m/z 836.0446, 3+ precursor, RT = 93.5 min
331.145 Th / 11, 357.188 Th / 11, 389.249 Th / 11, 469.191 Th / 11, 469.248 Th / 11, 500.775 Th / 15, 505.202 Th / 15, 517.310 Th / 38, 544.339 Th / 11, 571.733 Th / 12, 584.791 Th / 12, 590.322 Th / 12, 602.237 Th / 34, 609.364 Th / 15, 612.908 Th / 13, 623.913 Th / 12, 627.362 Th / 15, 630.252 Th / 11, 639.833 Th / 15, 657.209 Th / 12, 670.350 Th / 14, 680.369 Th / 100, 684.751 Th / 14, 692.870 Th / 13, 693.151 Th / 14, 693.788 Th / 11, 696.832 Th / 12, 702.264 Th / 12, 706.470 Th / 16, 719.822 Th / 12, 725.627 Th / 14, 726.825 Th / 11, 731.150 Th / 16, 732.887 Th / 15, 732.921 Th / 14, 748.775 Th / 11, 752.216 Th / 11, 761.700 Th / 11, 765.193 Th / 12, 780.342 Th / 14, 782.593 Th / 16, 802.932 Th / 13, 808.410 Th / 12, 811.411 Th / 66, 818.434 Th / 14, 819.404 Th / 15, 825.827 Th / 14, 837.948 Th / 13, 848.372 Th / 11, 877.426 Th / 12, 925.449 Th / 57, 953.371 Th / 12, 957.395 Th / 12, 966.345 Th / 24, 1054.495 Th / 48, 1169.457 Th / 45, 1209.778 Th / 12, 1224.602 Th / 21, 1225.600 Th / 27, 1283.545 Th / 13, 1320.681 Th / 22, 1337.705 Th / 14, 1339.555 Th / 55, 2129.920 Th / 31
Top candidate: GFGNEEGEYWLGLENMYQLTR
How sure: very high, 99%
Competing matches: none
Formula: C112H160N28O36S | Mass error: -6.0 ppm | Matched intensity: 43% | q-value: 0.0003 | Precursor neutral mass: 2505.112 Da
Matched peaks:
331.145 Th / 11 "unknown", 357.188 Th / 11 "internal WLG", 389.249 Th / 11 "y3+", 469.191 Th / 11 "unknown", 469.248 Th / 11 "unknown", 500.775 Th / 15 "unknown", 505.202 Th / 15 "b5+", 517.310 Th / 38 "y4+", 544.339 Th / 11 "unknown", 571.733 Th / 12 "unknown", 584.791 Th / 12 "unknown", 590.322 Th / 12 "unknown", 602.237 Th / 34 "unknown", 609.364 Th / 15 "unknown", 612.908 Th / 13 "unknown", 623.913 Th / 12 "unknown", 627.362 Th / 15 "unknown", 630.252 Th / 11 "unknown", 639.833 Th / 15 "unknown", 657.209 Th / 12 "unknown", 670.350 Th / 14 "unknown", 680.369 Th / 100 "y5+", 684.751 Th / 14 "unknown", 692.870 Th / 13 "unknown", 693.151 Th / 14 "unknown", 693.788 Th / 11 "unknown", 696.832 Th / 12 "unknown", 702.264 Th / 12 "unknown", 706.470 Th / 16 "unknown", 719.822 Th / 12 "unknown", 725.627 Th / 14 "unknown", 726.825 Th / 11 "unknown", 731.150 Th / 16 "unknown", 732.887 Th / 15 "unknown", 732.921 Th / 14 "unknown", 748.775 Th / 11 "unknown", 752.216 Th / 11 "unknown", 761.700 Th / 11 "unknown", 765.193 Th / 12 "unknown", 780.342 Th / 14 "unknown", 782.593 Th / 16 "unknown", 802.932 Th / 13 "unknown", 808.410 Th / 12 "unknown", 811.411 Th / 66 "y6+", 818.434 Th / 14 "unknown", 819.404 Th / 15 "unknown", 825.827 Th / 14 "unknown", 837.948 Th / 13 "unknown", 848.372 Th / 11 "unknown", 877.426 Th / 12 "unknown", 925.449 Th / 57 "y7+", 953.371 Th / 12 "unknown", 957.395 Th / 12 "unknown", 966.345 Th / 24 "b9-NH3+", 1054.495 Th / 48 "y8+", 1169.457 Th / 45 "b10+", 1209.778 Th / 12 "unknown", 1224.602 Th / 21 "y10+", 1225.600 Th / 27 "y10+ iso1", 1283.545 Th / 13 "unknown", 1320.681 Th / 22 "unknown", 1337.705 Th / 14 "y11+", 1339.555 Th / 55 "b12+", 2129.920 Th / 31 "unknown"

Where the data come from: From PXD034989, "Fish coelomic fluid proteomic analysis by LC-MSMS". Peptides were generated by digestion with trypsin. Instrument: timsTOF Pro.